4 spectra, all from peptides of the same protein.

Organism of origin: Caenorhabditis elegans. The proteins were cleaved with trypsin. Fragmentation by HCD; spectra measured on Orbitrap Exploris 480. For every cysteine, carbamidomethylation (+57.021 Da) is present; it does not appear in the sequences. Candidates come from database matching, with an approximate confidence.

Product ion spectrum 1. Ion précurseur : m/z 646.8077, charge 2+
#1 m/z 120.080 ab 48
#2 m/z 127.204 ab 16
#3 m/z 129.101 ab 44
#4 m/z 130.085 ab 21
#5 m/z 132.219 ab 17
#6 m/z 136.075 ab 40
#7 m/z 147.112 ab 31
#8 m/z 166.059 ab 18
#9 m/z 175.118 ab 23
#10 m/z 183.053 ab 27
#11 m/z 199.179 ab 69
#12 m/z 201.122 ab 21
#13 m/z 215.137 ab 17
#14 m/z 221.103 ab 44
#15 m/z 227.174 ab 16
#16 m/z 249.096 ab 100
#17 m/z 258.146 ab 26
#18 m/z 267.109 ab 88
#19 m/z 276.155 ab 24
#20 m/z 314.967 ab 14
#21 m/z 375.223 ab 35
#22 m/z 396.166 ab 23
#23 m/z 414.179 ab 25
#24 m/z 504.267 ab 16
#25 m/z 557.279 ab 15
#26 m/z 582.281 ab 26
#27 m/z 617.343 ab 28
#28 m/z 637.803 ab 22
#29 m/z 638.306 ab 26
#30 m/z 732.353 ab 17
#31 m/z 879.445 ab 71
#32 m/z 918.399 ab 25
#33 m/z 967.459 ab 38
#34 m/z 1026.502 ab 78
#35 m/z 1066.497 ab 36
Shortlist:
- EHFFDIEVEK, probability 90%
What each peak is: {"immonium F": 120.080, "y1-H2O": 129.101, "y1-NH3": 130.085, "y1": 147.112, "b2-H2O": 249.096, "y2-H2O": 258.146, "b2": 267.109, "y2": 276.155, "y3": 375.223, "b3-H2O": 396.166, "b3": 414.179, "y4": 504.267, "y9++": 582.281, "y5": 617.343, "prec-H2O++": 637.803, "prec-NH3++": 638.306, "y7": 879.445, "b7": 918.399, "y8": 1026.502}

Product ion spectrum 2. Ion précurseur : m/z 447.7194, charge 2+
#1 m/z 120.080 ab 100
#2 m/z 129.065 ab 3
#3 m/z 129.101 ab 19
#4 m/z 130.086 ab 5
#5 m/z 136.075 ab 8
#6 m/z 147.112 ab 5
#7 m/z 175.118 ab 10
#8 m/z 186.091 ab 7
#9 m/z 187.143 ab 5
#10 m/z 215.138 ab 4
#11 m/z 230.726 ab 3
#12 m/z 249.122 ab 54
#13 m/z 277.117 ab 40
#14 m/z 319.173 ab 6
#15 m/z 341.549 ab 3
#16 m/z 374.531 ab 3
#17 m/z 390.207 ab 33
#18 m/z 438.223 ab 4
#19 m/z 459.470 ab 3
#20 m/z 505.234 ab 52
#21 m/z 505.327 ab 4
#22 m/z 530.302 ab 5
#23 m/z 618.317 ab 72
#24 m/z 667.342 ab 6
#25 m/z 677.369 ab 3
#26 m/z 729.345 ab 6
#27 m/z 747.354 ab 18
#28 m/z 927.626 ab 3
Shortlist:
- FEIDASGR, probability 99%
What each peak is: {"immonium F": 120.080, "y1": 175.118, "a2": 249.122, "b2": 277.117, "y3": 319.173, "b3": 390.207, "b4": 505.234, "y6": 618.317, "y7-H2O": 729.345, "y7": 747.354}

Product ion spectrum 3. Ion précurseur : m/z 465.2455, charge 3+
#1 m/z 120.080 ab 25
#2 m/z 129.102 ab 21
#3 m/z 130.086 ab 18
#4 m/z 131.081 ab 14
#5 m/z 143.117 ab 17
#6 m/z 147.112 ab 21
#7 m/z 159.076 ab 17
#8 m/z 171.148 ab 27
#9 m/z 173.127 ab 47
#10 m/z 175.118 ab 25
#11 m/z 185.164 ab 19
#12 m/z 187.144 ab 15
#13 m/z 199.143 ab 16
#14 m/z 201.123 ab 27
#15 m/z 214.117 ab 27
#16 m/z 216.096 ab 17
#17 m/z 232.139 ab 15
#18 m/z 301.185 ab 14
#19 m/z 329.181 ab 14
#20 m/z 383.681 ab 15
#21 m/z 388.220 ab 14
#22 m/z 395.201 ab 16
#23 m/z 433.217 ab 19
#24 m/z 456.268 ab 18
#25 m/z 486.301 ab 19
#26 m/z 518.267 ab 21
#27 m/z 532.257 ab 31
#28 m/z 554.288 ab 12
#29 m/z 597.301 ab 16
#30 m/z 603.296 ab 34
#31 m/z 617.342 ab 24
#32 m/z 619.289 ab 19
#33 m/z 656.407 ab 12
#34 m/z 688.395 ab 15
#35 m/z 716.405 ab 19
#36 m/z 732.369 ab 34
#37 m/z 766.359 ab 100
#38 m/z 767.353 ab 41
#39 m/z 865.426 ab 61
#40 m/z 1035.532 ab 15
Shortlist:
- LSSAGLVYAHYGR, probability 99%
What each peak is: {"int(SA-CO)": 131.081, "int(SA)": 159.076, "a2": 173.127, "y1": 175.118, "b2": 201.123, "int(SAG)": 216.096, "y2": 232.139, "int(SAGL)": 329.181, "y6++": 383.681, "y3": 395.201, "y7++": 433.217, "y9++": 518.267, "y4": 532.257, "y11++": 597.301, "y5": 603.296, "y6": 766.359, "y7": 865.426, "y9": 1035.532}

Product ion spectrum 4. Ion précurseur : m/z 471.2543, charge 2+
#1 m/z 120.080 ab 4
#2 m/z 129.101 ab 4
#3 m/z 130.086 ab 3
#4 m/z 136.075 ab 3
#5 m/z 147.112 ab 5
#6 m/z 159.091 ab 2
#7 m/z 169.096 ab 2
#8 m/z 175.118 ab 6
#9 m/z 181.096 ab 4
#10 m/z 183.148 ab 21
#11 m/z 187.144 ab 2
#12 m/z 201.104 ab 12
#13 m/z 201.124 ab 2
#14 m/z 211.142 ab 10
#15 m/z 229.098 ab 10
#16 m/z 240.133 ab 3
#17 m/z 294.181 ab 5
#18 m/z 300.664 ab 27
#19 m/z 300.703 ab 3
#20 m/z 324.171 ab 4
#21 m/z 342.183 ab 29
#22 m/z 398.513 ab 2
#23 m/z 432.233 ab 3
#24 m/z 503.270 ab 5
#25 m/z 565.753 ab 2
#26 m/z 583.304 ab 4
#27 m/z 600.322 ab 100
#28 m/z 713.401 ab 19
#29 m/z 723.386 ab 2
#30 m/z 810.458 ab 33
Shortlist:
- MPLPAAWR, probability 99%
What each peak is: {"immonium W": 159.091, "int(PA)": 169.096, "y1": 175.118, "int(PL-CO)": 183.148, "a2": 201.104, "int(PL)": 211.142, "b2": 229.098, "int(PAA)": 240.133, "y5++": 300.664, "b3-H2O": 324.171, "b3": 342.183, "y3": 432.233, "y4": 503.270, "y5": 600.322, "y6": 713.401, "y7": 810.458}

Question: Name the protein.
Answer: MYG1 protein C27H6.8 (C27H6.8, O17606).

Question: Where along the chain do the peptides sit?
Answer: LSSAGLVYAHYGR (86-98), FEIDASGR (210-217), EHFFDIEVEK (230-239), MPLPAAWR (276-283).

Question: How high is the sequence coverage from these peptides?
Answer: 39 of 340 amino acid residues (11%).